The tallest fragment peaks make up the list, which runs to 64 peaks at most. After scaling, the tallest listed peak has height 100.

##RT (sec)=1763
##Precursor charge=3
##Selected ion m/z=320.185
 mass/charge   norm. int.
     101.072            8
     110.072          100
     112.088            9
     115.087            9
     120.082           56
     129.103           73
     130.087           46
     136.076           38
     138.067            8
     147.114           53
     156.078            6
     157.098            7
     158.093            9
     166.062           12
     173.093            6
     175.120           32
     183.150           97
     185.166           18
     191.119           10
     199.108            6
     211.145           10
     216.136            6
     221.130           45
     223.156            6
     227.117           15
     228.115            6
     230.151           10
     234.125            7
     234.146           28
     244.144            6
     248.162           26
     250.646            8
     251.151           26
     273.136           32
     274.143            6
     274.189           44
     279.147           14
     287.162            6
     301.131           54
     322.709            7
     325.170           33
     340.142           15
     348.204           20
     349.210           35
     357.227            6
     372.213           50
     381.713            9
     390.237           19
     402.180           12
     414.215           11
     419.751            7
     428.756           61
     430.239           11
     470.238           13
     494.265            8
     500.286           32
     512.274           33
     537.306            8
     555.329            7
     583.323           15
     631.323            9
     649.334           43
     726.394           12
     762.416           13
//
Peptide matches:
* VPIHYTTK (high, 99%)
Modified residues: none | Chemical formula: C45H71N11O12 | Calculated mass: 957.5284 Da | Explained intensity: 41% | Cleavages seen: 7 of 7 | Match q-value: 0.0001 | Protein match: M-AAA protease subunit (CAALFM_C200700WA, Q5AD10) | Measured neutral mass: 957.533 Da | Order not fixed by the main ion series: none
Interpreted peaks:
ion	m/z
imm(H)	110.072
y(1)-H2O	129.103
y(1)	147.114
y(1)-NH3	130.087
y(5)	649.334
imm(Y)	136.076
y(3)	349.210
y(4)	512.274
y(5)++	325.170
y(2)	248.162
internal PIH	348.204
y(6)	762.416
internal HYT	402.180
internal IHY	414.215
y(7)++	430.239
y(2)-H2O	230.151
y(5)-H2O	631.323
y(6)++	381.713
y(4)-H2O	494.265
y(7)+++	287.162

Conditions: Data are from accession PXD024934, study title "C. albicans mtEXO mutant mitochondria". In terms of species, the sample is from Candida albicans. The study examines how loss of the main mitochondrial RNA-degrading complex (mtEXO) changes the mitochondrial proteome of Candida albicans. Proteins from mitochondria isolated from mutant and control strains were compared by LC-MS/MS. Conditions of this sample: material: isolated mitochondria; extract: FASP trypsin digest. The protease here was trypsin. Note that the data were acquired on LTQ Orbitrap Elite with HCD fragmentation.